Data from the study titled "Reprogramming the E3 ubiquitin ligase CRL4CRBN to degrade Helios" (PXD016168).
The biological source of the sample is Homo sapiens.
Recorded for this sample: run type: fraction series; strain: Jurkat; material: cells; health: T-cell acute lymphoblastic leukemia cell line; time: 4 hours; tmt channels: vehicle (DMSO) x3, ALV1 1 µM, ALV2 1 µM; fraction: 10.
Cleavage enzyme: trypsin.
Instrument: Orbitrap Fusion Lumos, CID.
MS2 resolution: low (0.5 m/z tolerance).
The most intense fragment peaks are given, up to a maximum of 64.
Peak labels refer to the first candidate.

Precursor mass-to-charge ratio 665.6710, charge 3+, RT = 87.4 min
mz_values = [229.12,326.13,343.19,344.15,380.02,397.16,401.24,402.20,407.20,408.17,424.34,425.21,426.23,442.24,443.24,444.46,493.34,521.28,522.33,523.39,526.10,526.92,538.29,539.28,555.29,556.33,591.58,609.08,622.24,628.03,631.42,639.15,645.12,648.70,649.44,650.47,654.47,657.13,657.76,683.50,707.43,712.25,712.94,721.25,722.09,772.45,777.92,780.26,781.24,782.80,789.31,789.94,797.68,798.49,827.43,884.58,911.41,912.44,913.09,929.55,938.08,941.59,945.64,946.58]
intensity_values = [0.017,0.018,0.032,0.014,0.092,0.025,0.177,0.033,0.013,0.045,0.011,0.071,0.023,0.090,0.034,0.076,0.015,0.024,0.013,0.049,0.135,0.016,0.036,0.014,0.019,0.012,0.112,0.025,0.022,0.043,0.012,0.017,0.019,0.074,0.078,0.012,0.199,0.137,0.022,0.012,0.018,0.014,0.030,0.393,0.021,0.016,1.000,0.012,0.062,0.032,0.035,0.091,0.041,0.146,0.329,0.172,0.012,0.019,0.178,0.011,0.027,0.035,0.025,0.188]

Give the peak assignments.
b4 at 343.19 | y4²⁺ at 380.02 | y3 at 401.24 | y3 M+1 at 402.20 | b5-NH3 at 425.21 | b5-NH3 M+1 at 426.23 | b5 at 442.24 | b5 M+1 at 443.24 | y5²⁺ at 444.46 | y6²⁺ at 526.10 | b6-NH3 at 538.29 | b6-NH3 M+1 at 539.28 | y7²⁺ at 591.58 | y8²⁺ at 657.13 | y9²⁺ at 721.25 | y11²⁺ at 827.43

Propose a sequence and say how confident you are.
1. NGGNVLQMMYEK(+229.16)PER (very high)

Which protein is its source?
Deoxycytidine kinase (DCK, P27707), residues 77 to 91.

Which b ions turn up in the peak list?
b4 and b5.

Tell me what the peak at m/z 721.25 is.
Peak m/z 721.25 -> y9²⁺: the last 9 residues (QMMYEKPER), charge 2+.

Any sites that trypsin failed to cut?
Missed cleavages: none.